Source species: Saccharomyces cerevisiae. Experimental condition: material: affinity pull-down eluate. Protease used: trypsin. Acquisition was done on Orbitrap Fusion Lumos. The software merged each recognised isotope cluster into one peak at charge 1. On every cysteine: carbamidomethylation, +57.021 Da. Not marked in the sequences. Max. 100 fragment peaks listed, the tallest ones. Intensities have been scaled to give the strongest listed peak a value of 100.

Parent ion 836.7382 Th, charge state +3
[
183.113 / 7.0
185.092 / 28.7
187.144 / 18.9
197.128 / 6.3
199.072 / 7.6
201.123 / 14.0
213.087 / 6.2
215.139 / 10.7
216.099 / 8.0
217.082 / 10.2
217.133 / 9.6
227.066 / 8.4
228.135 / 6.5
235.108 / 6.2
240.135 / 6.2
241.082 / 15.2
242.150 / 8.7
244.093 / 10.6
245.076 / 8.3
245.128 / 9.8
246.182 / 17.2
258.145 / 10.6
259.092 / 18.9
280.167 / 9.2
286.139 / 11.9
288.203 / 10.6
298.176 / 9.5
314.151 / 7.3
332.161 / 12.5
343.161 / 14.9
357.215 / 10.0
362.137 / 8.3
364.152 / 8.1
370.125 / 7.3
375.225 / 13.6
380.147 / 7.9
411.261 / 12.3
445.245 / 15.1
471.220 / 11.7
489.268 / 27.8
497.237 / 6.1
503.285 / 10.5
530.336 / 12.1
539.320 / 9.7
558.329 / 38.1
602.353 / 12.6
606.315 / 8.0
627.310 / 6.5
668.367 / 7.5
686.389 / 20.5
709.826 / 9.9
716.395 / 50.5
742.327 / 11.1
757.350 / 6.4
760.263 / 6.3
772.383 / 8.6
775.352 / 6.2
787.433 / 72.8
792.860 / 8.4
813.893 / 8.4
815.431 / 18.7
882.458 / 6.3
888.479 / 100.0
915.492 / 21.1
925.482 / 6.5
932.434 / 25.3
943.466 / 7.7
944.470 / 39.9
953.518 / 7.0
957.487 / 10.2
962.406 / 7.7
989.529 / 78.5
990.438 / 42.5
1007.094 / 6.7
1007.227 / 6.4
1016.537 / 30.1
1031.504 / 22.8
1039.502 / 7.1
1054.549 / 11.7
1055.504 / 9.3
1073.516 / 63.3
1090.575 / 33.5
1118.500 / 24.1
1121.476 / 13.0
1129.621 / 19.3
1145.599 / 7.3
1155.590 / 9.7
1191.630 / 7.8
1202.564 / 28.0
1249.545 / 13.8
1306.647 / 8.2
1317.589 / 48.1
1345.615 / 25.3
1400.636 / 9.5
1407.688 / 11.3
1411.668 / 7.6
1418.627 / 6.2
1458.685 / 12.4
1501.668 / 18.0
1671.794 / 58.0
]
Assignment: FPSLIQEEEEDTTTTANINEVK (confidence 80%) or PFSLIQEEEEDTTTTANINEVK (confidence 20%)
The order of two neighbouring residues is in doubt.
Precursor neutral mass: 2507.193 Da
What each peak is (first sequence):
246.18: y2 +VK
375.23: y3 +E
489.27: y4 +N
602.35: y5 +I
716.40: y6 +N
787.43: y7 +A
888.48: y8 +T
989.53: y9 +T
1090.58: y10 +T
1191.63: y11 +T
1306.65: y12 +D
245.13: b2 +FP
332.16: b3 +S
445.25: b4 +L
558.33: b5 +I
686.39: b6 +Q
815.43: b7 +E
944.47: b8 +E
1073.52: b9 +E
1202.56: b10 +E
1317.59: b11 +D
1418.63: b12 +T
357.22: y3-H2O
314.15: b3-H2O
1055.50: b9-H2O
1400.64: b12-H2O
1501.67: b13-H2O
217.13: a2
530.34: a5
183.11: int(SL-H2O)
185.09: int(PS)
199.07: int(DT-H2O)
201.12: int(SL)
216.10: int(NE-CO)
217.08: int(DT)
227.07: int(ED-H2O)
228.14: int(NI)
241.08: int(EE-H2O)
242.15: int(IQ)
244.09: int(NE)
245.08: int(ED)
259.09: int(EE)
280.17: int(PSL-H2O)
298.18: int(PSL)
343.16: int(NEV)
411.26: int(PSLI)
471.22: int(NINE)
539.32: int(PSLIQ)
668.37: int(PSLIQE)